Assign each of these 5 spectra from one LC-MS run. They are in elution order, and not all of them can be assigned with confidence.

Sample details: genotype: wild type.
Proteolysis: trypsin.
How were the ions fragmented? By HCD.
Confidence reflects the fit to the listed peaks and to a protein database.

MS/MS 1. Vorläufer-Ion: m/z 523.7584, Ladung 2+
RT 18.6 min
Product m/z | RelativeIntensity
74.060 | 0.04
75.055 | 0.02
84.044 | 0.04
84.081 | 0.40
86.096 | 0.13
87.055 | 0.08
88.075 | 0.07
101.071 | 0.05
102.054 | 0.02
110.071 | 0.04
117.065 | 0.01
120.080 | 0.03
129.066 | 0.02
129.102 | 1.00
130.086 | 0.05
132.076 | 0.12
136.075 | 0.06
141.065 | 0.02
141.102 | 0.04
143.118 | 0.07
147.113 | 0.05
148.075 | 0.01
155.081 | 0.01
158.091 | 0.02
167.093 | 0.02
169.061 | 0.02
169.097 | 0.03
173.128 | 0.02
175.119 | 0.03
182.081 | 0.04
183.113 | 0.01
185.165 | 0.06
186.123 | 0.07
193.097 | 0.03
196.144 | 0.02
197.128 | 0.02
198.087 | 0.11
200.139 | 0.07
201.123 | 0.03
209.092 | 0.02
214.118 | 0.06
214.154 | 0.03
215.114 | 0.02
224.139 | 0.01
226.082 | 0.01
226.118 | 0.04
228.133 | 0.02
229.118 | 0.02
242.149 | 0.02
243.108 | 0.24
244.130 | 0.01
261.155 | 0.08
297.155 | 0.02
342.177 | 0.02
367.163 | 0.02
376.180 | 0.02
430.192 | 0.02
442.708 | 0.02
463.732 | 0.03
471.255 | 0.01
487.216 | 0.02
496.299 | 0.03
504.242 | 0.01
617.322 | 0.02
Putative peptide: [Carbamidomethyl]-VGTDIQDNK (moderate)
Peak assignments:
- 147.11: y1
- 261.16: y2
- 376.18: y3
- 504.24: y4
- 617.32: y5
- 214.12: b2
- 430.19: b4
- 130.09: y1-NH3
- 244.13: y2-NH3
- 487.22: y4-NH3
- 297.16: b3-H2O
- 129.10: a1
- 186.12: a2
- 201.12: internal DI-CO
- 214.15: internal IQ-CO
- 229.12: internal DI
- 242.15: internal IQ
- 74.06: imm T
- 84.04: imm Q-NH3
- 84.08: imm K-NH3
- 86.10: imm L/I
- 87.06: imm N
- 101.07: imm Q

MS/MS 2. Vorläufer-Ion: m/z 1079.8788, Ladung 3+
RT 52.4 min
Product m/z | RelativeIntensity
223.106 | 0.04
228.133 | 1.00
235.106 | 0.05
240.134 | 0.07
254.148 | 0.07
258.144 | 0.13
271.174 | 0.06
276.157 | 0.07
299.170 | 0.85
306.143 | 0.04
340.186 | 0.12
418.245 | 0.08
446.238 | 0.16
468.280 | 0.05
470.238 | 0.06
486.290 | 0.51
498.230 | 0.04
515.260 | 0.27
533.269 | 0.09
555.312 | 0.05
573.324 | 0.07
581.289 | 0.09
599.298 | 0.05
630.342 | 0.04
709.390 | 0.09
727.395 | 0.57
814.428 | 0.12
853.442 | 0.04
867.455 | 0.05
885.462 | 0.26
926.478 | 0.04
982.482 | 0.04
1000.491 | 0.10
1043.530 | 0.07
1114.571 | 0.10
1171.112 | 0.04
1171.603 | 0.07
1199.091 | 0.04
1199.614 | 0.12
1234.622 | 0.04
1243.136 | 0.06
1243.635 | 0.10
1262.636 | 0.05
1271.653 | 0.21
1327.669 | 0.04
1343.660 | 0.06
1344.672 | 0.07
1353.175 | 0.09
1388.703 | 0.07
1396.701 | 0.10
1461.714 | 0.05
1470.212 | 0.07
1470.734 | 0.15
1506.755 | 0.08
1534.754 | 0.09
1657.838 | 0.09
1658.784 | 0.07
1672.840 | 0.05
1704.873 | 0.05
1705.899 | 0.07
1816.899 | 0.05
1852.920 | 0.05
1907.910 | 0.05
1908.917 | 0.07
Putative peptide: no reliable match

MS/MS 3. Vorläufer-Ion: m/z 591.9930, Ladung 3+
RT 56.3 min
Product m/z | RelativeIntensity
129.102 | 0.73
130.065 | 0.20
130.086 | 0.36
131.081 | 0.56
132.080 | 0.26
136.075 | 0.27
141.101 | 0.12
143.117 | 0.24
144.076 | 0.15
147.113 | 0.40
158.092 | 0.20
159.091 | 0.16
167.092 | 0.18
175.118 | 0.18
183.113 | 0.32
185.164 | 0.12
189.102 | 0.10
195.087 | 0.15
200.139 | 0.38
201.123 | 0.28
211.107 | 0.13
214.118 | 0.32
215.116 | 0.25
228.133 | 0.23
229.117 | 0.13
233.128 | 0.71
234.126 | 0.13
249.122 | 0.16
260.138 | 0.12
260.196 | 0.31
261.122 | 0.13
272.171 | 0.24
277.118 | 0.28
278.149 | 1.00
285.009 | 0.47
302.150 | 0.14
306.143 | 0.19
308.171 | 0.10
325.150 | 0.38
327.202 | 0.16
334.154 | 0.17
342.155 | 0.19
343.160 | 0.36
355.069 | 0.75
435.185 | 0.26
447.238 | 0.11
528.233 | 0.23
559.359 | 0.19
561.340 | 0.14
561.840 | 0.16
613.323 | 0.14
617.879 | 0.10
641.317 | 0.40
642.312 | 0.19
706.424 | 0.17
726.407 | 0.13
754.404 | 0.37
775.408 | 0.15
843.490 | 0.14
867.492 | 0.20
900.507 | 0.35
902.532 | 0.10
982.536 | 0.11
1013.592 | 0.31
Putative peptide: [Carbamidomethyl]-TFEVNILGHFWIIK (moderate)
Peak assignments:
- 147.11: y1
- 260.20: y2
- 559.36: y4
- 706.42: y5
- 843.49: y6
- 900.51: y7
- 1013.59: y8
- 306.14: b2
- 435.19: b3
- 129.10: y1-H2O
- 130.09: y1-NH3
- 726.41: y12-NH3^2
- 131.08: a1
- 278.15: a2
- 308.17: internal LGH
- 325.15: internal EVN-H2O
- 327.20: internal VNI
- 342.16: internal GHF
- 343.16: internal EVN
- 447.24: internal FWI
- 528.23: internal GHFW
- 159.09: imm W

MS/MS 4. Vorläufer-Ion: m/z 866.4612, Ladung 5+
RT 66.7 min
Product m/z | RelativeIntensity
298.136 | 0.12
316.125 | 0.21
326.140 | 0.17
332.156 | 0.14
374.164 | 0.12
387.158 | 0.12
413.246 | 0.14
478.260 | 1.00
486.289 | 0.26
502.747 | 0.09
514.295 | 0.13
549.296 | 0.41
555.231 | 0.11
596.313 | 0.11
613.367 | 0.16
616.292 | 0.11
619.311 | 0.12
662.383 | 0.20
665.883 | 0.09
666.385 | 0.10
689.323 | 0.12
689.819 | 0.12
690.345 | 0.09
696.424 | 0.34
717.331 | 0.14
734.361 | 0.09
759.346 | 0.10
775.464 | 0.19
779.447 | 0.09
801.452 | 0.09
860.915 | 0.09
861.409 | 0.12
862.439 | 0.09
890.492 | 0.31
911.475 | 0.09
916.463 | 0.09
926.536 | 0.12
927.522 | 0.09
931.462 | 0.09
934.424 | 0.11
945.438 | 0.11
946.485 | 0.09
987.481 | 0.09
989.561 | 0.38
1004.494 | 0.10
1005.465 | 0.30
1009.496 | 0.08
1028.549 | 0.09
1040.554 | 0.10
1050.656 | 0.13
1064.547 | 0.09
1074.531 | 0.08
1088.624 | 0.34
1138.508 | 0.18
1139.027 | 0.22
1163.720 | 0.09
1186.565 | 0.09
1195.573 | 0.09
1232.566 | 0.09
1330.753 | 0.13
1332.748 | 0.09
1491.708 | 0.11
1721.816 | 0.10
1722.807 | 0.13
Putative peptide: TKQFAPIHAEAPEFIEMSVEQEILVTGIKVVDLLAPYAK via the M+3 peak (very low); or TKQ[Deamidated]FAPIHAEAPEFIEMSVEQEILVTGIKVVDLLAPYAK via the M+2 peak (very low); or TKQFAPIHAEAPEFIEMSVEQ[Deamidated]EILVTGIKVVDLLAPYAK via the M+2 peak (very low)
A deamidated peptide is hard to tell from a heavier isotope of the unmodified one.
Peak assignments, assuming the first:
- 478.26: y4
- 549.30: y5
- 662.38: y6
- 775.46: y7
- 890.49: y8
- 989.56: y9
- 1088.62: y10
- 298.14: internal EAP
- 332.16: internal APY
- 374.16: internal PEF
- 616.29: internal PEFIE
- 619.31: internal PIHAEA

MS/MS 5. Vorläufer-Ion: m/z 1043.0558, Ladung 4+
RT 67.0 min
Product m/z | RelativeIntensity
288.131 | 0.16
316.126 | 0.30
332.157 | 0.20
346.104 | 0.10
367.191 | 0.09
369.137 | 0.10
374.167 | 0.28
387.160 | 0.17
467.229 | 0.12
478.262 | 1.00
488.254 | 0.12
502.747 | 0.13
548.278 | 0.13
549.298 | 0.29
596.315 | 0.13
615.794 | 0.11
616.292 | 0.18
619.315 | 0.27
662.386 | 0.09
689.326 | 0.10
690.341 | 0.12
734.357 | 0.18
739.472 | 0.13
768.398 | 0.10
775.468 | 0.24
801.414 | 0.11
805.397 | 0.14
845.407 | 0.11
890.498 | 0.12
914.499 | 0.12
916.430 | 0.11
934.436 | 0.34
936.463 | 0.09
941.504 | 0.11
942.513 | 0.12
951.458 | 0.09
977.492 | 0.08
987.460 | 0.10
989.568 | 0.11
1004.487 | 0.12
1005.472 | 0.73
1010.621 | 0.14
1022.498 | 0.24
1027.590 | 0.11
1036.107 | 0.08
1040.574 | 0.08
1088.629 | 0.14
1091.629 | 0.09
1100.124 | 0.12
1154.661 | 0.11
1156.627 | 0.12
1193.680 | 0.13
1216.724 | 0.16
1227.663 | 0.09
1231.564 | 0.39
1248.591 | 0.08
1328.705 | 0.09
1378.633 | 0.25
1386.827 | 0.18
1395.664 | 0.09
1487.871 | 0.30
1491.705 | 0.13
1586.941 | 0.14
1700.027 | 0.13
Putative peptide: none found